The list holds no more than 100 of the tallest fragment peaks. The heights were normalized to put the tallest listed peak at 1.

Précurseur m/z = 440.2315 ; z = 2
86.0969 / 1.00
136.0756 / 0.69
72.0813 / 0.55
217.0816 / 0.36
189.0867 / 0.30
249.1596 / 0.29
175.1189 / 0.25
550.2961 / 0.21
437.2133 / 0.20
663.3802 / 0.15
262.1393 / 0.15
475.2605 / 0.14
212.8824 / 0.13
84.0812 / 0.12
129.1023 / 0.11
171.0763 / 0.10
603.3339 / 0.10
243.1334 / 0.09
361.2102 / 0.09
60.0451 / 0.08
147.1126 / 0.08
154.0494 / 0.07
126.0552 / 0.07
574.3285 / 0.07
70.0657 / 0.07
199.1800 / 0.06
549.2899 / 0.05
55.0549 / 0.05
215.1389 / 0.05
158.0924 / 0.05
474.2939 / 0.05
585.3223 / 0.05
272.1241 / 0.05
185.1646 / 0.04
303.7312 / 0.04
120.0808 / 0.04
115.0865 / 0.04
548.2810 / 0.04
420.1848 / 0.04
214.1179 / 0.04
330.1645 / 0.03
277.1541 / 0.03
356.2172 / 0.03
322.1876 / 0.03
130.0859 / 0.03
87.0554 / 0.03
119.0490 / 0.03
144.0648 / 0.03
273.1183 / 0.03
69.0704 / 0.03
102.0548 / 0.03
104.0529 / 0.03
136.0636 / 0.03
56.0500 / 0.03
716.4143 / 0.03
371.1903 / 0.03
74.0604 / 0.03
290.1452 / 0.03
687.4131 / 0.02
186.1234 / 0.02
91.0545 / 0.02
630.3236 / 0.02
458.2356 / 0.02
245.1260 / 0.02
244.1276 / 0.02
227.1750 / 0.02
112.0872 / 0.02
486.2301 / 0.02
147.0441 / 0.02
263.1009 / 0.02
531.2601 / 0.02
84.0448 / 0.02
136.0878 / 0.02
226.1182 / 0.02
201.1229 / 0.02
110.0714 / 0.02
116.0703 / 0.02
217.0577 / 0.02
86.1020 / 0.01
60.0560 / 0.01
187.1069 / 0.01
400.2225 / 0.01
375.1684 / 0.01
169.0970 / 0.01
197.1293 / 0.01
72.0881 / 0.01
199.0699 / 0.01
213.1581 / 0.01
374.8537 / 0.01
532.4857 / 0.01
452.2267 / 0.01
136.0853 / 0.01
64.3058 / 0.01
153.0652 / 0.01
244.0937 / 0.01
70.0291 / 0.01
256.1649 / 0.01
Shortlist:
1. SEIIFDR (high, 98%)
PTMs: none
Cleavages seen: 5 of 6
Protein's organism: Fructobacillus tropaeoli
Neutral mass: 878.448 Da
Peak assignments: 86.0969 (L/I immonium), 217.0816 (b2), 189.0867 (a2), 175.1189 (y1), 550.2961 (y4), 437.2133 (y3), 663.3802 (y5), 60.0451 (a1), 158.0924 (y1-NH3), 120.0808 (F immonium), 420.1848 (y3-NH3), 330.1645 (b3), 356.2172 (EII internal), 273.1183 (y2-NH3), 102.0548 (E immonium), 290.1452 (y2), 112.0872 (R-NH3 immonium), 84.0448 (E-H2O immonium), 199.0699 (b2-H2O)
Looks chimeric with: MKDGVVLVNVSR (3+), giving 375.1684 (b3), 475.2605 (y4), 531.2601 (b5), 574.3285 (y5), 630.3236 (b6), 687.4131 (y6)

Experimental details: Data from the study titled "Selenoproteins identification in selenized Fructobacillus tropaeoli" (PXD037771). organism=Fructobacillus tropaeoli. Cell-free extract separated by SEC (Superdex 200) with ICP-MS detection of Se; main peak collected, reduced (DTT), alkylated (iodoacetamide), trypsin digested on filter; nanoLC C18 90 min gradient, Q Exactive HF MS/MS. Recorded for this sample: strain: CRL 2034; material: cell-free extract; medium: MRSf; time: 24 h growth; extract: size-exclusion chromatography selenium peak fraction, trypsin digest. Cleaved with trypsin. Precursors were fragmented using HCD; instrument: Q Exactive HF.